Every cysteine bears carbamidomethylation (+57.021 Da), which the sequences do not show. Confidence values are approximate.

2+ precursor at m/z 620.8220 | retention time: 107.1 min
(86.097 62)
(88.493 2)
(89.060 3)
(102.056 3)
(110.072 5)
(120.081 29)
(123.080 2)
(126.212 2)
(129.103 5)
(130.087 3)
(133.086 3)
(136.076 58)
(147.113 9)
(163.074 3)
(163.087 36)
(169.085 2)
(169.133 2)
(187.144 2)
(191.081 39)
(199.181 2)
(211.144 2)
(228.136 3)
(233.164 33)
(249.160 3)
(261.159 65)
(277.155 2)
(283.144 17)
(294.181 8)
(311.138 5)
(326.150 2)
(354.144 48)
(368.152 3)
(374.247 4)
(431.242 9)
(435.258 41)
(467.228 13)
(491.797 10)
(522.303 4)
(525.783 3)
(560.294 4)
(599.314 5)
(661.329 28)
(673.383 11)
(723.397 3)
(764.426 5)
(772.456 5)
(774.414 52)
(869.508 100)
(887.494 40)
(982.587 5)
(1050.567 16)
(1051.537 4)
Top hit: [+43.0058]-FYLLTEHFK
Match confidence: near certain
Runners-up: none
Intensity explained: 57%; Cleavages seen: 7 of 8; Source protein: Zinc finger protein 121 (ZNF121, P58317); Protein positions: 240-248; Protein's organism: Homo sapiens; Measured neutral mass: 1239.629 Da; Stretches of unproven order: T5-E6
Marked peaks: 86.10 is immonium L/I | 136.08 is immonium Y | 774.41 is y6 | 354.14 is b2 | 887.49 is y7 | 191.08 is b1 | 163.09 is a1 | 120.08 is immonium F | 661.33 is y5 | 1050.57 is y8 | 467.23 is b3 | 147.11 is y1 | 431.24 is y3 | 294.18 is y2 | 129.10 is y1-H2O | 110.07 is immonium H | 102.06 is immonium E | 525.78 is y8 2+ | 130.09 is y1-NH3 | 326.15 is a2 | 277.16 is y2-NH3

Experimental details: Species: Homo sapiens. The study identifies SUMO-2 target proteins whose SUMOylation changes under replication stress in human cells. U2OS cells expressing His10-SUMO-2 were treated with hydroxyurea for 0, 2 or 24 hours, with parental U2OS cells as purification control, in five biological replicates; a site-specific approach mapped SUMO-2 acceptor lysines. Experimental condition: strain: U2OS; treatment: hydroxyurea; time: 2 h; extract: His10-SUMO-2 conjugate purification (denaturing). The digesting enzyme was trypsin. The fragments were produced by HCD.